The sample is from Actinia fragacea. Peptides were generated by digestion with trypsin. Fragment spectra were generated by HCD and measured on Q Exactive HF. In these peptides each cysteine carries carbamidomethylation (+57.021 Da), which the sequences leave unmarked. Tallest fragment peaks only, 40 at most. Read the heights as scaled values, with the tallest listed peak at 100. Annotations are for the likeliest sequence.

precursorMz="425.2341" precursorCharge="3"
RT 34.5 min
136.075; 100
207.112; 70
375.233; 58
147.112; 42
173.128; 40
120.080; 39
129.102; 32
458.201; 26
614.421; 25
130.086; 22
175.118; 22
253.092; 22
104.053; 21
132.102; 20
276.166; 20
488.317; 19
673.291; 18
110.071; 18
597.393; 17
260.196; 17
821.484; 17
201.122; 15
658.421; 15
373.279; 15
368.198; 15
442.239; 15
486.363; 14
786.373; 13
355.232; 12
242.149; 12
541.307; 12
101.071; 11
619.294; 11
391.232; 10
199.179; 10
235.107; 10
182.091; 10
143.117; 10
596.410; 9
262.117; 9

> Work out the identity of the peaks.
mz,ion
175.118,y1
276.166,y2
375.233,y3
488.317,y4
658.421,y6
821.484,y7
201.122,b2
673.291,b6
786.373,b7
173.128,a2
110.071,Imm-H
136.075,Imm-Y

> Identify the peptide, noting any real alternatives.
SIDHYGLIVTR
Confidence: high

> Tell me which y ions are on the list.
y1, y2, y3, y4, y6 and y7.

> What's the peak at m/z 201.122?
Peak at m/z 201.122, assigned b2: the first 2 residues (SI), charge 1+.

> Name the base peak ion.
Peak m/z 136.075 -> Imm-Y: the immonium ion of tyrosine.

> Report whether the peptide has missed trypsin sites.
Count: 0.